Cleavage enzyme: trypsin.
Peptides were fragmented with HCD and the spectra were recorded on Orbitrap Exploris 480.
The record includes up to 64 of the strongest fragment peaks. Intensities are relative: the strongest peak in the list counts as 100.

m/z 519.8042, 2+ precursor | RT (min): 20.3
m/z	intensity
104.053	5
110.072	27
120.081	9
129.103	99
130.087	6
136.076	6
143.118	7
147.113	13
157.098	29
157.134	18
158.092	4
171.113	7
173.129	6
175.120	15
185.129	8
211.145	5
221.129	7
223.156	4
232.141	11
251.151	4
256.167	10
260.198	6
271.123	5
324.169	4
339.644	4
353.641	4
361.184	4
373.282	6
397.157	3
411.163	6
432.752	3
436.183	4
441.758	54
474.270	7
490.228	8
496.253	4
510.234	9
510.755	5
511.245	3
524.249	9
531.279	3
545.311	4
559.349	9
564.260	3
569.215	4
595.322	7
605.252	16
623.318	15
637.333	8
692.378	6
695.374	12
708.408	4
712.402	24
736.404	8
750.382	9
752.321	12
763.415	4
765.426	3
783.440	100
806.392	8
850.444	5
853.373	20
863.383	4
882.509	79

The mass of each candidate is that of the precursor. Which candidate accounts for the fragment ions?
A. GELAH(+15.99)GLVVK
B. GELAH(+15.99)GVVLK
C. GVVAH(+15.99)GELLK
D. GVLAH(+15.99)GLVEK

The answer is C, GVVAH(+15.99)GELLK.

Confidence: 0.90
Marked peaks:
110.07 → immonium H
129.10 → a2
130.09 → y1-NH3
143.12 → int. VA-CO
147.11 → y1
157.10 → b2
171.11 → int. VA
256.17 → b3
260.20 → y2
324.17 → int. VAH(+15.99)
373.28 → y3
411.16 → int. AH(+15.99)GE
432.75 → y8-H2O²⁺
441.76 → y8²⁺
559.35 → y5
695.37 → y6-NH3
712.40 → y6
765.43 → y7-H2O
783.44 → y7
882.51 → y8